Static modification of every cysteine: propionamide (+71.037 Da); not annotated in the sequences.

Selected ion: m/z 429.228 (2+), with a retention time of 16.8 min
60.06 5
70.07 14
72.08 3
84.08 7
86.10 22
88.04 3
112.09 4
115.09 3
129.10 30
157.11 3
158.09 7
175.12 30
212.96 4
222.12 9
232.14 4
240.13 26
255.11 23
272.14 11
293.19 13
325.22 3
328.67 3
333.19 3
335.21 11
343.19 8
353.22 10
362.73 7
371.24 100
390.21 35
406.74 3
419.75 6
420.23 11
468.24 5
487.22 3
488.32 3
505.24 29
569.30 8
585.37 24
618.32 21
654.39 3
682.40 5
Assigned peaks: y(1) at 175.12; y(2) at 232.14; y(3) at 333.19; y(4) at 390.21; y(5) at 505.24; y(6) at 618.32; b(2) at 240.13; b(3) at 353.22; b(4) at 468.24; y(1)-H2O at 157.11; y(1)-NH3 at 158.09; y(5)-H2O at 487.22; b(2)-H2O at 222.12; b(3)-H2O at 335.21; a(3) at 325.22; imm K-NH3 at 84.08; imm L/I at 86.10; imm D at 88.04; imm R-NH3 at 112.09
ID: [Gln->pyro-Glu]-QKLDGTGR (confidence 0.99)
Modified residues: cyclisation to pyroglutamate on the N-terminus | Monoisotopic mass: 856.4403 Da | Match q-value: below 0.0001 | Organism: Bos taurus | Precursor neutral mass: 856.441 Da | Stretches of unproven order: Q1-K2

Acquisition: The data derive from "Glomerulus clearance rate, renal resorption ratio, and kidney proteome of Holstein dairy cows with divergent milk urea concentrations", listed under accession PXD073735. Sample from Bos taurus. Sample conditions: strain: German Holstein; material: kidney cortex and medulla; medium: total mixed ration, 15% crude protein. enzyme=trypsin. Data were collected on Q Exactive HF.